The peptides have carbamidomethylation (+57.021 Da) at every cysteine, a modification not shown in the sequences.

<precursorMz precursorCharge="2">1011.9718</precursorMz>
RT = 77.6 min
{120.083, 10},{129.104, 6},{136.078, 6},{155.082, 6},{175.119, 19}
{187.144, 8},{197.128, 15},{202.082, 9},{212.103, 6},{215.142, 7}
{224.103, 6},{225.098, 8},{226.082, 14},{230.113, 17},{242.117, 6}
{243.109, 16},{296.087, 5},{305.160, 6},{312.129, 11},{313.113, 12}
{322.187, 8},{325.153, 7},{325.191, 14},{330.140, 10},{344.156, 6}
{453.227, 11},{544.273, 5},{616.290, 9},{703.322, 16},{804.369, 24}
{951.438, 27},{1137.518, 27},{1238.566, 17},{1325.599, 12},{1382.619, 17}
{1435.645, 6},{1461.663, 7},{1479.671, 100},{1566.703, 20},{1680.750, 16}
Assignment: LTQNSPGSTWFTSYMFR - confident
Molecular formula: C92H131N23O27S
Calculated mass: 2021.9305 Da
Mass error: -0.7 ppm
Bonds covered: 15 of 16
Precursor neutral mass: 2021.929 Da
Order taken from the database: L1-T2
Interpreted peaks: 175.119 y1, 322.187 y2, 453.227 y3, 616.290 y4, 703.322 y5, 804.369 y6, 951.438 y7, 1137.518 y8, 1238.566 y9, 1325.599 y10, 1382.619 y11, 1479.671 y12, 1566.703 y13, 1680.750 y14, 215.142 b2, 544.273 b5, 305.160 y2-NH3, 1461.663 y12-H2O, 197.128 b2-H2O, 325.191 b3-H2O, 187.144 a2, 155.082 int. PG, 202.082 int. NS, 212.103 int. TQ-H2O, 230.113 int. TQ, 243.109 int. QN, 312.129 int. QNS-H2O, 330.140 int. QNS, 344.156 int. TQN, 120.083 Imm-F, 136.078 Imm-Y

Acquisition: The protease used was trypsin. The mass spectrometer was Q Exactive.